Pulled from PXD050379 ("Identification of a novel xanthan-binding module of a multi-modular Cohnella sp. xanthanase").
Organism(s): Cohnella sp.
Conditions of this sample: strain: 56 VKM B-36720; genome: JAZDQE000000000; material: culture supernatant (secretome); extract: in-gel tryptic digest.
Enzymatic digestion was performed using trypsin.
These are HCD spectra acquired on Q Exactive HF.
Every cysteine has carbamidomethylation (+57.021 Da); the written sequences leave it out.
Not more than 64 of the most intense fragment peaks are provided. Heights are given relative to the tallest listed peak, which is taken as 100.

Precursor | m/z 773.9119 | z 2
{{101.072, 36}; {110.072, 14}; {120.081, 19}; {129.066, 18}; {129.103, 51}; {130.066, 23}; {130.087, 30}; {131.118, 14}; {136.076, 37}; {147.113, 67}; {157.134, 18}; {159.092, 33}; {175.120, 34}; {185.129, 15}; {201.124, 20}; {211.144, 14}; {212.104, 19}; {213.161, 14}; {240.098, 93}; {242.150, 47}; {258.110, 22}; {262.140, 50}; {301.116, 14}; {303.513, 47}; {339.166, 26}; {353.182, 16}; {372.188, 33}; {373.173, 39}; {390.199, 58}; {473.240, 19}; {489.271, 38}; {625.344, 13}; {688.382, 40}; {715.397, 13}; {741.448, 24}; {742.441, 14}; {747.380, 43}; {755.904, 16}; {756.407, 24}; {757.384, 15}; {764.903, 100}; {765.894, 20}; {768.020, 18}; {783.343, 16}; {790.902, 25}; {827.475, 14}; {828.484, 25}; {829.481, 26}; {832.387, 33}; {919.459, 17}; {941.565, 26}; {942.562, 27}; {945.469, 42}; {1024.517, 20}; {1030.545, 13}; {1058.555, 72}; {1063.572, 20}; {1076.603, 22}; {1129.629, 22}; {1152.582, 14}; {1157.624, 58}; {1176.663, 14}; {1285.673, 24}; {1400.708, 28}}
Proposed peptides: unassigned